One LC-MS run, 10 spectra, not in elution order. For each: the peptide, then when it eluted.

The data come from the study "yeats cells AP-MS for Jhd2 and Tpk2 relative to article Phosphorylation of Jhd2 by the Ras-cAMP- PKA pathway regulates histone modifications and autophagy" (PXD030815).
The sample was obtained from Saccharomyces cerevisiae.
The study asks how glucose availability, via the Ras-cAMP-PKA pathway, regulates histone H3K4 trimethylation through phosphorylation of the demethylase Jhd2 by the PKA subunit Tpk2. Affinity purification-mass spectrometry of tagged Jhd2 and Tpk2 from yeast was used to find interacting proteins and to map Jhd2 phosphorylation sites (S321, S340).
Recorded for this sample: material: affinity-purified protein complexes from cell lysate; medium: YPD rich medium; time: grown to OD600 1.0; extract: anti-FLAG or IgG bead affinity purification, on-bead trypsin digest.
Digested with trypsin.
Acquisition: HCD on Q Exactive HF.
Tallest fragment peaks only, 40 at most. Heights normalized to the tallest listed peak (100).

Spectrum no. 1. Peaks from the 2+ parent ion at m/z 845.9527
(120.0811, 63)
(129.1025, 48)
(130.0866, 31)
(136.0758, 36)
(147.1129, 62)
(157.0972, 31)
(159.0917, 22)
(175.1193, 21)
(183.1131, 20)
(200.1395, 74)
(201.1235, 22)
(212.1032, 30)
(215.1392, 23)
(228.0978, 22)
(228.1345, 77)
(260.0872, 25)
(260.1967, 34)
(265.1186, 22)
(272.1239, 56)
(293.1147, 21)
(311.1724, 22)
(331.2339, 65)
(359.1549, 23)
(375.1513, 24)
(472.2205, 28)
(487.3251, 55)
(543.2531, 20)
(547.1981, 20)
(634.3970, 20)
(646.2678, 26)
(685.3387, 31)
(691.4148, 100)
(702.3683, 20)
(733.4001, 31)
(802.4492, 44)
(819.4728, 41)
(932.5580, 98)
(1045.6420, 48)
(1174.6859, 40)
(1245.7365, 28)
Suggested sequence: VGDSSAEILQGFGVAIK
Match probability: 99%
Peak assignments: 120.08 immonium F | 129.10 a2 | 130.09 y1-NH3 | 147.11 y1 | 157.10 b2 | 228.13 internal-GVA | 260.09 internal-GDS | 260.20 y2 | 272.12 b3 | 331.23 y3 | 359.15 b4 | 375.15 internal-SSAE | 487.33 y5 | 634.40 y6 | 646.27 b7 | 691.41 y7 | 802.45 y8-NH3 | 819.47 y8 | 932.56 y9 | 1045.64 y10 | 1174.69 y11
Eluted at 55.9 min

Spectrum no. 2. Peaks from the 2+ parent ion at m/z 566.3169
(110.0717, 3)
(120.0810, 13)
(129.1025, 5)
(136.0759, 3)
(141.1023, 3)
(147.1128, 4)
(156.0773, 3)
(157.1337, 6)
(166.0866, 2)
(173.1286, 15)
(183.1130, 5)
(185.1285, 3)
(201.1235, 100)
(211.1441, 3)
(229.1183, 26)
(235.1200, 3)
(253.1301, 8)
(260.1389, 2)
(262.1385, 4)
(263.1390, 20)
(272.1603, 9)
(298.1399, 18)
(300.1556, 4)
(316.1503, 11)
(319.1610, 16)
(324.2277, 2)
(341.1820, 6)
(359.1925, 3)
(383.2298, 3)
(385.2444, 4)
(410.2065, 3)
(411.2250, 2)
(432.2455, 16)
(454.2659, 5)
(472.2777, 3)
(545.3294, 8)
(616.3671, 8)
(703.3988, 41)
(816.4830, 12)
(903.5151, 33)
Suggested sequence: DLSISALLGDK
Match probability: 99%
Peak assignments: 129.10 y1-H2O | 147.11 y1 | 157.13 internal-AL-CO | 185.13 internal-AL | 201.12 a2 | 229.12 b2 | 262.14 y2 | 272.16 internal-ISA | 298.14 b3-H2O | 316.15 b3 | 319.16 y3 | 359.19 internal-SISA | 385.24 internal-ISAL | 411.23 b4-H2O | 432.25 y4 | 545.33 y5 | 616.37 y6 | 703.40 y7 | 816.48 y8 | 903.52 y9
Eluted at 56.8 min

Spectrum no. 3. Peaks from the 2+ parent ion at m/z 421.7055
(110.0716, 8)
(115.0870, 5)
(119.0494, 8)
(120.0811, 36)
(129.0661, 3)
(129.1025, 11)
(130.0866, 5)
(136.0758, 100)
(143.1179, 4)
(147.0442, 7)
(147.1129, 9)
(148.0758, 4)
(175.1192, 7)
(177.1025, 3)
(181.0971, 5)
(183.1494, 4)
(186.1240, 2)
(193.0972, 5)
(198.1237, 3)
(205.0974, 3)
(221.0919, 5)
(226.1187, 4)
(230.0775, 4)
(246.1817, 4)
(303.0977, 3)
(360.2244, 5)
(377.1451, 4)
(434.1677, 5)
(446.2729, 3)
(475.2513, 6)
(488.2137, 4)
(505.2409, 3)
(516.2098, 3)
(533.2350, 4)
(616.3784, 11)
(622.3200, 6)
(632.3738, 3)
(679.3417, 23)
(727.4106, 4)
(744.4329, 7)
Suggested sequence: YGFDNVK
Match probability: 99%
Peak assignments: 120.08 immonium F | 129.10 y1-H2O | 130.09 y1-NH3 | 136.08 immonium Y | 147.11 y1 | 177.10 internal-GF-CO | 193.10 a2 | 205.10 internal-GF | 221.09 b2 | 230.08 internal-DN | 246.18 y2 | 360.22 y3 | 377.15 internal-FDN | 434.17 internal-GFDN | 475.25 y4 | 622.32 y5 | 679.34 y6
Eluted at 13.1 min

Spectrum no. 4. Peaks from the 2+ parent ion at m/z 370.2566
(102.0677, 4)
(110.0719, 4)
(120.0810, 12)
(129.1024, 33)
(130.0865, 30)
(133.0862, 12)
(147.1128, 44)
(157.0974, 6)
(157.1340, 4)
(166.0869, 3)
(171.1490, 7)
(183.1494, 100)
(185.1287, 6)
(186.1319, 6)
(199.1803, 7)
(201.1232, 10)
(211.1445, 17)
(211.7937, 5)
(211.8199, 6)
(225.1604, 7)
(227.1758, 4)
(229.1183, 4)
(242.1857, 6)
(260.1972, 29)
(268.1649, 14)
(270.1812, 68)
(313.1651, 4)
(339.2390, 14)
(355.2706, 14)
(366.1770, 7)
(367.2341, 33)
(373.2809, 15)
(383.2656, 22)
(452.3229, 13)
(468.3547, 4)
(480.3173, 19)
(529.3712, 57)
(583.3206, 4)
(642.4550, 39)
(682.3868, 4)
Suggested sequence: PIGVLIK
Match probability: 99%
Peak assignments: 129.10 y1-H2O | 130.09 y1-NH3 | 147.11 y1 | 157.10 internal-GV | 183.15 a2 | 199.18 internal-LI-CO | 211.14 b2 | 227.18 internal-LI | 242.19 y2-H2O | 260.20 y2 | 268.16 b3 | 270.18 internal-IGV | 339.24 a4 | 355.27 y3-H2O | 367.23 b4 | 373.28 y3 | 383.27 internal-IGVL | 452.32 a5 | 480.32 b5 | 529.37 y5 | 642.46 y6
Eluted at 57.3 min

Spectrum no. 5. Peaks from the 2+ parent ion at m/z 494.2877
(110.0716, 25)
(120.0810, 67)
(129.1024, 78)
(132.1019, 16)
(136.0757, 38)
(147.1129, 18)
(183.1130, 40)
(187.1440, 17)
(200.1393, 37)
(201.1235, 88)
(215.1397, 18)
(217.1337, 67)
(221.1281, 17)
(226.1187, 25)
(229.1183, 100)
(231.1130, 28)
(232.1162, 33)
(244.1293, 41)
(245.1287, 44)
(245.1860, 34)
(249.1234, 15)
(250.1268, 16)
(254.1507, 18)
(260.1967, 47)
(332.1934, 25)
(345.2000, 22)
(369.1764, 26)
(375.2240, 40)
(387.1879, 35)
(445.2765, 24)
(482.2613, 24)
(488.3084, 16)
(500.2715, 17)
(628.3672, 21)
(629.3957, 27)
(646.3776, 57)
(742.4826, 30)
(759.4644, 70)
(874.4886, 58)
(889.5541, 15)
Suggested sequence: IDLGTIDKL
Match probability: 99%
Peak assignments: 132.10 y1 | 201.12 a2 | 229.12 b2 | 260.20 y2 | 375.22 y3 | 387.19 internal-DLGT | 482.26 b5-H2O | 488.31 y4 | 500.27 b5 | 628.37 y6-H2O | 646.38 y6 | 759.46 y7 | 874.49 y8
Eluted at 48.3 min

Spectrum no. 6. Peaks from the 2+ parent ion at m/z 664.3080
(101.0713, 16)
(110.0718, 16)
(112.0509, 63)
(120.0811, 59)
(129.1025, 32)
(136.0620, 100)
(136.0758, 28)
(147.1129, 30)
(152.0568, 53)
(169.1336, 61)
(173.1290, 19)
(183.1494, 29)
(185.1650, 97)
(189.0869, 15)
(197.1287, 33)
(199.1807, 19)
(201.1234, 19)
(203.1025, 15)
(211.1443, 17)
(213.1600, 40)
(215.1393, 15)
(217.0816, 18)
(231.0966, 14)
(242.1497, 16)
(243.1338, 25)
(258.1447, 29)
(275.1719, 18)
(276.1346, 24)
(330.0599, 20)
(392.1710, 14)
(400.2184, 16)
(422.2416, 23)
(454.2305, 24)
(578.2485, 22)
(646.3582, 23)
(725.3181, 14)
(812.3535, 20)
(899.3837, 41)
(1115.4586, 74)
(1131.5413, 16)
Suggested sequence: VLSESSFWC[+57.0215]GR
Match probability: 99%
Peak assignments: 120.08 immonium F | 185.17 a2 | 213.16 b2 | 392.17 y3 | 578.25 y4 | 725.32 y5 | 812.35 y6 | 899.38 y7 | 1115.46 y9
Eluted at 30.7 min

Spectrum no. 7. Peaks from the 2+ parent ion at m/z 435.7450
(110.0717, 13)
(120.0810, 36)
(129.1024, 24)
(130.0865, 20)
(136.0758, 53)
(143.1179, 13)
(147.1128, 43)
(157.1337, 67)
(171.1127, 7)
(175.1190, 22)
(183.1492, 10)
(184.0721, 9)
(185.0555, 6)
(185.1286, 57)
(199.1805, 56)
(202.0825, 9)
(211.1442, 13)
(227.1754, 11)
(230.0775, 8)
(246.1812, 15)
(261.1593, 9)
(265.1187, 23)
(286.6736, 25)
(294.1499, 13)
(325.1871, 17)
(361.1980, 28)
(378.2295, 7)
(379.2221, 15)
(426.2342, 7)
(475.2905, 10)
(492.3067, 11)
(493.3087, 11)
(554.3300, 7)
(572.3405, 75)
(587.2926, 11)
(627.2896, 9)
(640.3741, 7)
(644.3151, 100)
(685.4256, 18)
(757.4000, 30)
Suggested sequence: ILGPEWR
Match probability: 98%
Peak assignments: 175.12 y1 | 199.18 a2 | 227.18 b2 | 294.15 y4 2+ | 361.20 y2 | 587.29 y4 | 627.29 y5-NH3 | 644.32 y5 | 757.40 y6
Eluted at 18.8 min

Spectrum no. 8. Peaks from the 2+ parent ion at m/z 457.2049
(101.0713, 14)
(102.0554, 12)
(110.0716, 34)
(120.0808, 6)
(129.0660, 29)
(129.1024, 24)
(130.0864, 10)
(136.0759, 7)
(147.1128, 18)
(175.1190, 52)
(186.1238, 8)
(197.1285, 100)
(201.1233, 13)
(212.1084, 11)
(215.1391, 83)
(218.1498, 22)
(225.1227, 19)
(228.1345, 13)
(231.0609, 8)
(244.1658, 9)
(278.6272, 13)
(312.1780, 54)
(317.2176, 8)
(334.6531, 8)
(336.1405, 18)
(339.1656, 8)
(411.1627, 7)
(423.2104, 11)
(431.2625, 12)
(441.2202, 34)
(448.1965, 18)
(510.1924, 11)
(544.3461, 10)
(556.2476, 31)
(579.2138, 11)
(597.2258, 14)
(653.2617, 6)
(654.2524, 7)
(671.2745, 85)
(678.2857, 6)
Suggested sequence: EIDDEHR
Match probability: 99%
Peak assignments: 102.06 a1 | 110.07 immonium H | 175.12 y1 | 215.14 a2 | 225.12 b2-H2O | 231.06 internal-DD | 278.63 y4 2+ | 312.18 y2 | 336.14 y5 2+ | 423.21 y3-H2O | 441.22 y3 | 448.20 precursor-H2O 2+ | 556.25 y4 | 653.26 y5-H2O | 654.25 y5-NH3 | 671.27 y5
Eluted at 11.7 min

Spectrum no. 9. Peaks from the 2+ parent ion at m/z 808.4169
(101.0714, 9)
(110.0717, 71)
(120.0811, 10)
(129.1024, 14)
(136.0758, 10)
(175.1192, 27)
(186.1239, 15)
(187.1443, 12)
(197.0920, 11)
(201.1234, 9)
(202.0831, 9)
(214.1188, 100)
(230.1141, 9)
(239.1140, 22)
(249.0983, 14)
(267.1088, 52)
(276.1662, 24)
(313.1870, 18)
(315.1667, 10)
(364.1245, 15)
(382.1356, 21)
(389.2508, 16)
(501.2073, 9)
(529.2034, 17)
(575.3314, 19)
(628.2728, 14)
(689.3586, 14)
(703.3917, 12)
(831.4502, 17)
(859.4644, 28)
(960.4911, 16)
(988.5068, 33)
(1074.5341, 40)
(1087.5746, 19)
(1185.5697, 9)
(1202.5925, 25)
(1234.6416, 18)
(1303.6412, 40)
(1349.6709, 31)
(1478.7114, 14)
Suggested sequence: VNVTQNEQQWITR
Match probability: 99%
Peak assignments: 101.07 immonium Q | 175.12 y1 | 186.12 a2 | 197.09 b2-NH3 | 201.12 internal-VT | 214.12 b2 | 230.11 internal-TQ | 276.17 y2 | 313.19 b3 | 315.17 internal-NVT | 389.25 y3 | 575.33 y4 | 703.39 y5 | 831.45 y6 | 960.49 y7 | 1074.53 y8 | 1185.57 y9-NH3 | 1202.59 y9 | 1303.64 y10
Eluted at 21.9 min

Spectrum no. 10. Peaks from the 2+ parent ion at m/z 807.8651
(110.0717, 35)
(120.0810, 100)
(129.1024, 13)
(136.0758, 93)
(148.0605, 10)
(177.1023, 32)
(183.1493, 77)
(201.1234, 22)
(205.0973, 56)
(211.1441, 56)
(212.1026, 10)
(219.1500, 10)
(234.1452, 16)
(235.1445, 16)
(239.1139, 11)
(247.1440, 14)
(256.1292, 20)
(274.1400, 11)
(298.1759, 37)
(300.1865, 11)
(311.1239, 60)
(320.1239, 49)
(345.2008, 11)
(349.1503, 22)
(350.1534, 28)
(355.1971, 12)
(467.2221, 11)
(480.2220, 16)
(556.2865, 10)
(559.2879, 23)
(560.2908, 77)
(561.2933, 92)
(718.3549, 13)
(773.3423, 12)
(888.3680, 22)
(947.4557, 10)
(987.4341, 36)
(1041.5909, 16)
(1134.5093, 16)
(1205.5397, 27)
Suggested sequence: TGIHFGC[+57.0215]DVFAVYE
Match probability: 99%
Peak assignments: 110.07 immonium H | 120.08 immonium F | 136.08 immonium Y | 148.06 y1 | 311.12 y2 | 556.29 b5 | 773.34 b7 | 888.37 b8 | 987.43 b9 | 1134.51 b10 | 1205.54 b11
Eluted at 55.9 min